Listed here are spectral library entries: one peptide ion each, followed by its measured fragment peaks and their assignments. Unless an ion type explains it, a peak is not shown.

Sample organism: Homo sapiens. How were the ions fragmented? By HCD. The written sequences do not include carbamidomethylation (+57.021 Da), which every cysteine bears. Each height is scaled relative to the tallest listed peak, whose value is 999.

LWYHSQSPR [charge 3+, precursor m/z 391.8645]
86.097	999	Imm-L/I
110.072	165	Imm-H
136.076	151	Imm-Y
159.092	88	Imm-W
175.119	45	y1
255.145	43	y2-NH3
301.129	127	int. YH
347.175	93	y6-H2O++
356.180	221	y6++
359.204	38	y3
428.707	49	y7-H2O++
437.711	82	y7++
487.269	48	y4
522.239	107	y8-NH3++
530.751	59	y8++
574.295	271	y5
711.353	119	y6
Certainty: near certain